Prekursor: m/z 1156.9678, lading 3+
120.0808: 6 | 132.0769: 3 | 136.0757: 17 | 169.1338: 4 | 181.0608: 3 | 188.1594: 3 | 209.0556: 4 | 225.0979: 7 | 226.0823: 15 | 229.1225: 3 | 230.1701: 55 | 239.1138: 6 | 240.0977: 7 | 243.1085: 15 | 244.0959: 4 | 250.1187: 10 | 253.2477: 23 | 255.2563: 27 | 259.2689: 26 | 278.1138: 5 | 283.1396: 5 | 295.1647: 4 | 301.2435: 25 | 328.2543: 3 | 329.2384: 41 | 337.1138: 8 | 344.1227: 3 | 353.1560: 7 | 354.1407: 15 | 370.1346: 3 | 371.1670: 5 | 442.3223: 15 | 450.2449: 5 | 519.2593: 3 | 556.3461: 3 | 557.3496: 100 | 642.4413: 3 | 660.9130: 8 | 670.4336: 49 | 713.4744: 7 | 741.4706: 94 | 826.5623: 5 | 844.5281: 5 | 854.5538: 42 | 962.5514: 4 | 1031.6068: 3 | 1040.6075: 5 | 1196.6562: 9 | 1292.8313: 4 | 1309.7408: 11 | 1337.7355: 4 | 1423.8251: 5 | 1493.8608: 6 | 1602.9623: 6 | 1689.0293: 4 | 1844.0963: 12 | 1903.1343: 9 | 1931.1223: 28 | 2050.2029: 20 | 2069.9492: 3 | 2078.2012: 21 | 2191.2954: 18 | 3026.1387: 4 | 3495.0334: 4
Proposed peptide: (+229.16)-VLDLAIPVNRPGQLQSFLLSGNQNQQNYL (90%)
Modified residues: a TMT 6/10/11-plex tag on the N-terminus | Theoretical neutral mass: 3467.8728 Da | Precursor error: +2.5 ppm | Share of listed intensity explained: 71% | Cleavages seen: 13 of 28 | Cleavage: one end was not made by the enzyme | Order not shown by the fragments: P7-R10, P11-Q13, L14-Q15, L19-N27, Y28-L29
Marked peaks: 557.3496 -> b3, 741.4706 -> b5, 230.1701 -> intact tag, 670.4336 -> b4, 854.5538 -> b6, 329.2384 -> b1, 1931.1223 -> b16, 301.2435 -> a1, 2078.2012 -> b17, 2050.2029 -> a17, 2191.2954 -> b18, 136.0757 -> imm. Y, 442.3223 -> b2, 243.1085 -> int(NQ), 1844.0963 -> b15, 250.1187 -> int(NY-CO), 1903.1343 -> a16, 660.9130 -> b10^2, 713.4744 -> a5, 120.0808 -> imm. F, 1602.9623 -> b13, 283.1396 -> int(PGQ), 371.1670 -> int(QNQ), 278.1138 -> int(NY), 826.5623 -> a6, 295.1647 -> y2, 519.2593 -> y4-H2O, 642.4413 -> a4

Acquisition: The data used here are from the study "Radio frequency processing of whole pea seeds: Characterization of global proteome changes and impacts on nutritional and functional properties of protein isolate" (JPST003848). Species of origin: Lathyrus oleraceus subsp. oleraceus. Experimental condition: material: seed protein isolate. Protease used: trypsin. These spectra were measured on Q Exactive.